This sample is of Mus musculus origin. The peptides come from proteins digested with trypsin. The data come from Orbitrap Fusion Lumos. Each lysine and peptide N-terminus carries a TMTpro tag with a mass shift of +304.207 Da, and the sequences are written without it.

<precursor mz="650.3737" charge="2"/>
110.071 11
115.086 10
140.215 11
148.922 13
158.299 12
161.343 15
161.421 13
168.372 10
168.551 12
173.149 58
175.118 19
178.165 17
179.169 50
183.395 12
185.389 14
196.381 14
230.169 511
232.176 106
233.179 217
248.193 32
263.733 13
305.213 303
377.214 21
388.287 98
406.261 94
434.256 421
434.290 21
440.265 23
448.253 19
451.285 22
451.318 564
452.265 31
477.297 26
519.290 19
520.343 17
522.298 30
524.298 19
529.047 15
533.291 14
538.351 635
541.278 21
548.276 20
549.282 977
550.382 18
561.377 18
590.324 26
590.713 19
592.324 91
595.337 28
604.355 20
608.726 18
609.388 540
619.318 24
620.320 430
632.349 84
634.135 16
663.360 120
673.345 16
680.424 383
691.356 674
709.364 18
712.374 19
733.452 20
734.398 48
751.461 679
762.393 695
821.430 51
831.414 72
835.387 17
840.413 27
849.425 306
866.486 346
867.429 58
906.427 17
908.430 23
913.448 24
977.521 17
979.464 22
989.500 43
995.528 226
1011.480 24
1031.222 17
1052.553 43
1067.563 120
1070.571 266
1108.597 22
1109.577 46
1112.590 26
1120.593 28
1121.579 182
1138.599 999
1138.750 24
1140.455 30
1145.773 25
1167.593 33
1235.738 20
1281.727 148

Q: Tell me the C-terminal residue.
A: Residue: lysine (K).

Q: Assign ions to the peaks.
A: 451.318: y1; 538.351: y2; 609.388: y3; 680.424: y4; 751.461: y5; 866.486: y6; 434.256: b1; 549.282: b2; 620.320: b3; 691.356: b4; 762.393: b5; 849.425: b6; 434.290: y1-NH3; 520.343: y2-H2O; 733.452: y5-H2O; 673.345: b4-H2O; 831.414: b6-H2O; 406.261: a1; 592.324: a3; 663.360: a4; 734.398: a5; 821.430: a6; 305.213: cleaved tag

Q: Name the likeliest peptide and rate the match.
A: EDAAASK, probability 0.99

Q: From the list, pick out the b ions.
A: b1, b2, b3, b4, b5 and b6.